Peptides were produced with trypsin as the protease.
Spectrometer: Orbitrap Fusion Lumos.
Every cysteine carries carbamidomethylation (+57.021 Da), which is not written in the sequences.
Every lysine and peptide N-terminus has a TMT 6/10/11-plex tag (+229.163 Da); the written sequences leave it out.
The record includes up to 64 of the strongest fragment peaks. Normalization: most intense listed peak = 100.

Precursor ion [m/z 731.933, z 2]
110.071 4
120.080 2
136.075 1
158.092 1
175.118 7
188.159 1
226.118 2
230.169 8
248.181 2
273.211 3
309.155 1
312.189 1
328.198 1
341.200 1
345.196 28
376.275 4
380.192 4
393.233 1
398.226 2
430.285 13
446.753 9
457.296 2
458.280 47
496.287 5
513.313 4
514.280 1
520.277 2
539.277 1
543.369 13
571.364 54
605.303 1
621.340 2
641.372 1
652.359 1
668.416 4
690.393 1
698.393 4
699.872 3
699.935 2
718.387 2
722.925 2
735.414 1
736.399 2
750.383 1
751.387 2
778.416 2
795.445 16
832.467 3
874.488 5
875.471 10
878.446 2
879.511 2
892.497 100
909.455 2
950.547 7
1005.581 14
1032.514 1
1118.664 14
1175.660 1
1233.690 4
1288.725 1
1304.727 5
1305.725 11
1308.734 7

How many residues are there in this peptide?
The peptide is 13 residues long.

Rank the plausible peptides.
{"DLLPPGGAPAGLR": 0.99}

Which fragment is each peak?
175.118 y1, 513.313 y5, 641.372 y7, 698.393 y8, 795.445 y9, 398.226 y9²⁺, 892.497 y10, 446.753 y10²⁺, 1005.581 y11, 1118.664 y12, 345.196 b1, 458.280 b2, 571.364 b3, 668.416 b4, 879.511 b7, 950.547 b8, 1175.660 b11, 158.092 y1-NH3, 328.198 y3-NH3, 496.287 y5-NH3, 778.416 y9-NH3, 875.471 y10-NH3, 430.285 a2, 543.369 a3, 722.925 parent-H2O²⁺, 226.118 internal-GAP, 309.155 internal-PPGG, 380.192 internal-PPGGA, 230.169 tag ion